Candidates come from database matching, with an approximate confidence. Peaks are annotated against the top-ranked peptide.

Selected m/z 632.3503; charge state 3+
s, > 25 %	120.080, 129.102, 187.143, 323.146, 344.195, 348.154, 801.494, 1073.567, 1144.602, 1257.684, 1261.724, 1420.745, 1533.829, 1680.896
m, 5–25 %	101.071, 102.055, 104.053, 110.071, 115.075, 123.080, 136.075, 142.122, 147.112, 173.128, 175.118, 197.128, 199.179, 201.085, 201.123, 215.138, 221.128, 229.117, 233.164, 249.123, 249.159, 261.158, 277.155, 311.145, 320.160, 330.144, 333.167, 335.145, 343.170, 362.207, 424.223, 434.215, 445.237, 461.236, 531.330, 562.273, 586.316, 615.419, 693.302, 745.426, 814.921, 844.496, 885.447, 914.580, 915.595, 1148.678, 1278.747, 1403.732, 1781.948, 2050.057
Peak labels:
m/z 101.071: Imm-Q
m/z 120.080: Imm-F
m/z 136.075: Imm-Y
m/z 175.118: y1
m/z 187.143: a2
m/z 197.128: b2-H2O
m/z 215.138: b2
m/z 221.128: TF-CO internal
m/z 233.164: FL-CO internal
m/z 249.123: TF internal
m/z 249.159: LY-CO internal
m/z 261.158: FL internal
m/z 277.155: LY internal
m/z 344.195: b3-H2O
m/z 362.207: b3
m/z 424.223: FLY internal
m/z 745.426: y6
m/z 844.496: y7
m/z 1073.567: y9
m/z 1144.602: y10
m/z 1257.684: y11
m/z 1403.732: y12-NH3
m/z 1420.745: y12
m/z 1533.829: y13
m/z 1680.896: y14
m/z 1781.948: y15
Assignment: LTFLYLANDVIQNSKR [confident]
Mods: none
Molecular formula: C86H139N23O25
Monoisotopic mass: 1894.0312 Da
Error: -1.1 ppm
Explained intensity: 54%
Cleavages seen: 10 of 15
Neutral mass: 1894.029 Da
Stretches of unproven order: N8-D9, I11-K15

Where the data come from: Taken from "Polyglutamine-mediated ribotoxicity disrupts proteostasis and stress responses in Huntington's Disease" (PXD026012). The study's record names Homo sapiens and Mus musculus. Recorded for this sample: method: HCD, Orbitrap MS/MS peak list (MaxQuant). Enzyme used for proteolysis: trypsin. Where isotope peaks gave a fragment's charge, it was converted to its singly charged m/z.